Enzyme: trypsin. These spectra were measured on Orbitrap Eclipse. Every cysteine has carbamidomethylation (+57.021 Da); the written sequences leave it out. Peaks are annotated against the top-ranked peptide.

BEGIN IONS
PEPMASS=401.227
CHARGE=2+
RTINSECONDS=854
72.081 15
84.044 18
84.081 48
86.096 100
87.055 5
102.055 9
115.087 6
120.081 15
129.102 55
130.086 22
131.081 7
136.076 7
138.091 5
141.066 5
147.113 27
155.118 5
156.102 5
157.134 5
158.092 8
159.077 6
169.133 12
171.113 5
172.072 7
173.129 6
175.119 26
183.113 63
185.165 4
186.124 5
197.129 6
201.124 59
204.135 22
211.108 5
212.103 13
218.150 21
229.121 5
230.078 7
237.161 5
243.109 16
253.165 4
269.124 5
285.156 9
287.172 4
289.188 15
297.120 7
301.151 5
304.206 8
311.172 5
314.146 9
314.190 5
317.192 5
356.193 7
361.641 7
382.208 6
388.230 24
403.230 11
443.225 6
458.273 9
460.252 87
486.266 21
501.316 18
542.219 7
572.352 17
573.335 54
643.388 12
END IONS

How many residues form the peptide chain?
8 residues long.

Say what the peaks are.
72.08 (immonium V); 84.04 (immonium E-H2O); 84.08 (immonium K-NH3); 86.10 (immonium L/I); 87.06 (immonium N); 102.06 (a(1)); 129.10 (y(1)-H2O); 130.09 (y(1)-NH3); 147.11 (y(1)); 171.11 (internal LG); 172.07 (internal GN); 201.12 (a(2)); 211.11 (b(2)-H2O); 218.15 (y(2)); 229.12 (b(2)); 243.11 (internal GNA); 285.16 (internal LGN); 287.17 (y(6)^2+); 289.19 (y(3)); 314.15 (internal GNAA); 356.19 (internal LGNA); 403.23 (y(4)); 443.23 (y(5)-NH3); 460.25 (y(5)); 573.34 (y(6))

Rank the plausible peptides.
EVLGNAAK
Conf.: 0.99

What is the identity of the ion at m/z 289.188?
The ion y(3) accounts for m/z 289.188: the last 3 residues (AAK), charge 1+.

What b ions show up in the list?
b2.

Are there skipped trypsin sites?
Zero.

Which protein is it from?
RuBisCO large subunit-binding protein subunit beta, chloroplastic (P08927, Pisum sativum), residues 363 to 370.